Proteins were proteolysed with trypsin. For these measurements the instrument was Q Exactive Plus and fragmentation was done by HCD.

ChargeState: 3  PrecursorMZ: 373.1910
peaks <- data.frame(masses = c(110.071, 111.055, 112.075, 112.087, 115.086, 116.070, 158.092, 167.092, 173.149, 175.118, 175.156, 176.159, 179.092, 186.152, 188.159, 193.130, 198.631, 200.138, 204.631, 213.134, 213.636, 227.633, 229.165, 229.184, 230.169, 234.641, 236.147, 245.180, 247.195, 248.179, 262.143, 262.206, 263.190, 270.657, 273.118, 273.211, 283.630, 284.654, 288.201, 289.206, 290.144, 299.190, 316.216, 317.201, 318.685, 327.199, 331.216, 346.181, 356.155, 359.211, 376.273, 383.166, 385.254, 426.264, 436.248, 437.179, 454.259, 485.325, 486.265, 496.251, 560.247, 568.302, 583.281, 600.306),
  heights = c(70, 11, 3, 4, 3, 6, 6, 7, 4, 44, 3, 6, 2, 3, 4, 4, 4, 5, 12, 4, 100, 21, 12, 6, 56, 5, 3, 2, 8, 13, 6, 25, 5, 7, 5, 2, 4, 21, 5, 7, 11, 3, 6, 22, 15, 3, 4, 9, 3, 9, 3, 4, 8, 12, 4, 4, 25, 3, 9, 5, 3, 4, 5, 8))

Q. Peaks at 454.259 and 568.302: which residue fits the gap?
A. gap=114.043; residue=asparagine (N); residue mass=114.043

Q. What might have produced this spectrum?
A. [TMT6plex]-SHNLM[Oxidation]DR
Estimated confidence: 99%

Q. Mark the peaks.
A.
mz,ion
110.071,Imm-H
230.169,tag ion
175.118,y1
454.259,b2
317.201,b1
284.654,b3^2
227.633,b2^2
426.264,a2
290.144,y2
486.265,y4-CH4SO
600.306,y5-CH4SO
289.206,a1
158.092,y1-NH3
273.118,y2-NH3
437.179,y3
436.248,b2-H2O
568.302,b3
112.087,Imm-R-NH3

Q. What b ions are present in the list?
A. b1, b2 and b3.

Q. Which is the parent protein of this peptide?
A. Zinc finger CCCH-type antiviral protein 1 (Zc3hav1, Q3UPF5), residues 190 to 196.

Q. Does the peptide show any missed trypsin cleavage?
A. No missed sites.

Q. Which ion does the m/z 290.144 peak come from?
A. The ion y2 accounts for m/z 290.144: the last 2 residues (DR), charge 1+.